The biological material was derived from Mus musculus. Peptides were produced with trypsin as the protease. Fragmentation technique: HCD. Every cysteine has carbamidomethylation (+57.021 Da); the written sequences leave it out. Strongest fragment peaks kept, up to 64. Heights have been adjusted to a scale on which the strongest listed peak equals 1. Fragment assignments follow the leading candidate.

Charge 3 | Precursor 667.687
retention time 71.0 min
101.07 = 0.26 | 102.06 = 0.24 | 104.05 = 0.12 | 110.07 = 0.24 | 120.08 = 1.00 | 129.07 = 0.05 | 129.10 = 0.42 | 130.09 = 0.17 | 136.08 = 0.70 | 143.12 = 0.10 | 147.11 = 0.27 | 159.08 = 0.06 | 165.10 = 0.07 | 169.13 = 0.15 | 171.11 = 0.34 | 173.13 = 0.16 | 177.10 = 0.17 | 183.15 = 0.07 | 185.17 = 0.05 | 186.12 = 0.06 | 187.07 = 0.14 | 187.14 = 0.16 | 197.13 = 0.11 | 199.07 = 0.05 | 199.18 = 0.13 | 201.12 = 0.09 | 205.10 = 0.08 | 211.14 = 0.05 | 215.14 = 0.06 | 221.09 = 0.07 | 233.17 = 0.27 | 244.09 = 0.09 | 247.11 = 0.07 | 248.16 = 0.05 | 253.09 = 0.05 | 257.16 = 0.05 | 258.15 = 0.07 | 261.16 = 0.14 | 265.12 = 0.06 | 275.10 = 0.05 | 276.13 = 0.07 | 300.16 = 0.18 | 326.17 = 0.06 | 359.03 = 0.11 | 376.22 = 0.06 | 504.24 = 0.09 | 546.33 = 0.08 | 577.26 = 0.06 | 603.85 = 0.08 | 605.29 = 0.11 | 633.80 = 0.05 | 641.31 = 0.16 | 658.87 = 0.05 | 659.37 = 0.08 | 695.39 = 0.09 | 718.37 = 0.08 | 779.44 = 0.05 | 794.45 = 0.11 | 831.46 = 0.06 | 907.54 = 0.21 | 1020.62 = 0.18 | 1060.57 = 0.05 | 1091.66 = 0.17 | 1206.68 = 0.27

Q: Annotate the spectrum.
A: 147.11: y1; 376.22: y3; 695.39: y5; 794.45: y6; 907.54: y7; 1020.62: y8; 1091.66: y9; 546.33: y9²⁺; 1206.68: y10; 603.85: y10²⁺; 171.11: b2; 300.16: b3; 129.10: y1-H2O; 130.09: y1-NH3; 257.16: y2-H2O; 258.15: y2-NH3; 658.87: y11-H2O²⁺; 659.37: y11-NH3²⁺; 143.12: a2; 159.08: internal GE-CO; 177.10: internal GF-CO; 187.07: internal GE; 205.10: internal GF; 221.09: internal YG; 244.09: internal QN[Deamidated]; 247.11: internal YT-H2O; 265.12: internal YT; 276.13: internal FQ; 101.07: Imm-Q; 102.06: Imm-E; 120.08: Imm-F; 136.08: Imm-Y

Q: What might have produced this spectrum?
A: LGEYGFQN[Deamidated]AILVRYTQK, 0.99

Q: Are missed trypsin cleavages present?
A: Count: 1. Location: after R13.

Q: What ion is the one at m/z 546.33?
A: m/z 546.33 represents y9²⁺, namely the last 9 residues (AILVRYTQK), charge 2+.